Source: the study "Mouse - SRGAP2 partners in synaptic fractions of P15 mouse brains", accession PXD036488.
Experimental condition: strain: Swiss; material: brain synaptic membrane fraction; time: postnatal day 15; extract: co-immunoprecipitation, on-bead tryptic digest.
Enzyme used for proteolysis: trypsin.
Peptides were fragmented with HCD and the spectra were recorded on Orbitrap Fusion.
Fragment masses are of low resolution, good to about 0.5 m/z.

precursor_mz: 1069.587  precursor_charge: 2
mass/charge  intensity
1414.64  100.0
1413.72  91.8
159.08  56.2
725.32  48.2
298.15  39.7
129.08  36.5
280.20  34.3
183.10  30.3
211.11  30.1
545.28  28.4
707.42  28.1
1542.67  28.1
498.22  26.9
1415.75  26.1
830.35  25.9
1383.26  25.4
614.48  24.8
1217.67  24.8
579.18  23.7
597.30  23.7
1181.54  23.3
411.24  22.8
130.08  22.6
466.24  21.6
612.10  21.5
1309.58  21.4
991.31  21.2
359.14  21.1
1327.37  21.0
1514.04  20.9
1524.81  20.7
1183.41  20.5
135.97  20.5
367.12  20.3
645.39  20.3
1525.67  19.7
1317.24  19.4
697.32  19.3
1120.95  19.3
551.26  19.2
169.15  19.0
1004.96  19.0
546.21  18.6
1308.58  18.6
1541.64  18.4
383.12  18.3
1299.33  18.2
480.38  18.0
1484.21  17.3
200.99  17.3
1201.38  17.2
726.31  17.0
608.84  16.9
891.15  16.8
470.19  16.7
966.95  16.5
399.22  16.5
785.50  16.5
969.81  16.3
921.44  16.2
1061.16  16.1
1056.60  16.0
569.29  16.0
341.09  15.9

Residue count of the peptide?
Its length is 19 residues.

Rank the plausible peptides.
LPSLSVQPVSNADWVWLVK
Estimated confidence: near certain
Runners-up: nothing close

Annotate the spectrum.
359.14  y3
545.28  y4
830.35  y6
1217.67  y10
1413.72  y12
1541.64  y13
211.11  b2
298.15  b3
411.24  b4
498.22  b5
597.30  b6
725.32  b7
921.44  b9
1308.58  b13
129.08  y1-H2O
280.20  b3-H2O
183.10  a2
470.19  a5
569.29  a6
697.32  a7
707.42  b7-H2O or y12++
159.08  imm. W
726.31  b7 isotope
1414.64  y12 isotope

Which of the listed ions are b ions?
b2, b3, b4, b5, b6, b7, b9 and b13.

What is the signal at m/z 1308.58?
The m/z 1308.58 peak is b13, meaning the first 13 residues (LPSLSVQPVSNAD), charge 1+.